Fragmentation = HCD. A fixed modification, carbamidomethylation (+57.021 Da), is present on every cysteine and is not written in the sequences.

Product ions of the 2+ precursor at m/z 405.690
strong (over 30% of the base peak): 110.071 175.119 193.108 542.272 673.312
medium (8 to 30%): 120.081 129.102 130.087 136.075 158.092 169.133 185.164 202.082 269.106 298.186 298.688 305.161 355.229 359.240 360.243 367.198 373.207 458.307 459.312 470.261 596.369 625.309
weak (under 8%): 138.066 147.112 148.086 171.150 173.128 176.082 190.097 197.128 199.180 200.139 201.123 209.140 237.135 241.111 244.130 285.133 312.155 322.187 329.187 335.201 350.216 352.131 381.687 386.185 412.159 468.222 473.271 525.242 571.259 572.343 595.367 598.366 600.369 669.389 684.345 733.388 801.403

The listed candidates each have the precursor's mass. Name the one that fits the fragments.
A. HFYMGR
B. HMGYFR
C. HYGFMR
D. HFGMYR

B, that is, HMGYFR. Counting the matched b and y ions gives 3 for A, 5 for B, 2 for C and 3 for D.

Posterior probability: 90%
Peak assignments: [(110.071, "Imm-H"), (120.081, "Imm-F"), (136.075, "Imm-Y"), (158.092, "y1-NH3"), (175.119, "y1"), (241.111, "a2"), (269.106, "b2"), (305.161, "y2-NH3"), (322.187, "y2"), (352.131, "int(MGY)"), (468.222, "y3-NH3"), (525.242, "y4-NH3"), (542.272, "y4"), (673.312, "y5")]